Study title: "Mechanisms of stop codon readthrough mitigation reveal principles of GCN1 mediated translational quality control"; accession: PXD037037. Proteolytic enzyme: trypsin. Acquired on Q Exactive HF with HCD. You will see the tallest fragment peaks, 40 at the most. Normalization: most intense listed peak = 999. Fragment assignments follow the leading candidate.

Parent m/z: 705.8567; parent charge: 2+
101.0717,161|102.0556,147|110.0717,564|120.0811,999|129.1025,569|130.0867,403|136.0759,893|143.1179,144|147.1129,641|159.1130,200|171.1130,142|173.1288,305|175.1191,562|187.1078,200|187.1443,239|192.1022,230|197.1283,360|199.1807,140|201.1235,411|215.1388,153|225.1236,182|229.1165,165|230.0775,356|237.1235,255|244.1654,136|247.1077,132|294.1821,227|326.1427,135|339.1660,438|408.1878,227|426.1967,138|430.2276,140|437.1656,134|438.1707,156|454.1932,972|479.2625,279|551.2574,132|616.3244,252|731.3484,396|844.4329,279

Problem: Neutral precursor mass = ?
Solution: Computed: 1409.699 Da. Method: (m/z − 1.00728) × 2.

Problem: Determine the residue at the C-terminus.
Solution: Residue: lysine (K).

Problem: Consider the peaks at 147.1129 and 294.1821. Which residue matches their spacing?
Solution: Between the peaks lies a gap of 147.0692, matching phenylalanine (F), for which the residue mass is 147.0684.

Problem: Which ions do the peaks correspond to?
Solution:
m/z 147.11: y1 +K
m/z 294.18: y2 +F
m/z 479.26: y4 +NA
m/z 616.32: y5 +H
m/z 731.35: y6 +D
m/z 844.43: y7 +I
m/z 225.12: b2 +(-17.03)-QL
m/z 339.17: b3 +N
m/z 454.19: b4 +D
m/z 129.10: y1-H2O
m/z 130.09: y1-NH3
m/z 437.17: b4-NH3
m/z 197.13: a2
m/z 426.20: a4
m/z 201.12: internal-DL-CO
m/z 229.12: internal-DL
m/z 230.08: internal-ND
m/z 438.17: internal-DHNA
m/z 101.07: immonium Q
m/z 110.07: immonium H
m/z 120.08: immonium F

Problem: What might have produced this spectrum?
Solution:
* (-17.03)-QLNDLIDHNAFK [almost certain, 99%]

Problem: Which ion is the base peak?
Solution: m/z 120.0811 corresponds to immonium F, i.e. the immonium ion of phenylalanine.

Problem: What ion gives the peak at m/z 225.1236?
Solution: What appears at m/z 225.1236 is b2, namely the first 2 residues (QL), charge 1+.

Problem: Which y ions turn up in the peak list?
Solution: y1, y2, y4, y5, y6 and y7.